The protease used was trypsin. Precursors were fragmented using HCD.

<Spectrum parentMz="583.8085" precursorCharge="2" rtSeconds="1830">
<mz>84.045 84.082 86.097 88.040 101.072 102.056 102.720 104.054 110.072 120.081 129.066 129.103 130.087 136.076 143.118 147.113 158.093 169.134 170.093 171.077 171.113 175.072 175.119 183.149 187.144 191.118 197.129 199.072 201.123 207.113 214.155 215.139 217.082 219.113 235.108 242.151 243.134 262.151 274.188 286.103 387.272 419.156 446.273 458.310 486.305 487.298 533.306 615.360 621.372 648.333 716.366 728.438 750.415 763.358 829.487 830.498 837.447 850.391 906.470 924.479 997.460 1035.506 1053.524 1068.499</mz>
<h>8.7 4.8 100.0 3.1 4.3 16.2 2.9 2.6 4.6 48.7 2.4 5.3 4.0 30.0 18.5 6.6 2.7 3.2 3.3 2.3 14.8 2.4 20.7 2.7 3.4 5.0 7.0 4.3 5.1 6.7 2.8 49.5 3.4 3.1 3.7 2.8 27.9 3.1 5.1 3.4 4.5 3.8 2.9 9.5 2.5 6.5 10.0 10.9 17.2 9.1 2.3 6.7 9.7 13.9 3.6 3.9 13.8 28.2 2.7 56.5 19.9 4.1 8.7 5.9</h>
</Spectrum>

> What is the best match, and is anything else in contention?
LESSEYAIVR
How sure: 0.99

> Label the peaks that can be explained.
86.097 = imm L/I, 924.479 = y8, 215.139 = a2, 136.076 = imm Y, 243.134 = b2, 175.119 = y1, 621.372 = y5, 102.056 = imm E, 837.447 = y7, 750.415 = y6, 458.310 = y4, 84.045 = imm E-H2O, 1053.524 = y9, 207.113 = YA-CO internal, 274.188 = y2, 387.272 = y3, 199.072 = ES-H2O internal, 1035.506 = y9-H2O, 235.108 = YA internal, 217.082 = ES internal, 158.093 = y1-NH3, 906.470 = y8-H2O, 175.072 = SS internal

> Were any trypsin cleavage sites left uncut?
Zero.

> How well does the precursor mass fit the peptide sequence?
theoretical_mz=583.8062; error=+3.9 ppm.

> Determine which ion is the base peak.
Peak at m/z 86.097, assigned imm L/I: the immonium ion of leucine or isoleucine.

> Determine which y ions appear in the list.
y1, y2, y3, y4, y5, y6, y7, y8 and y9.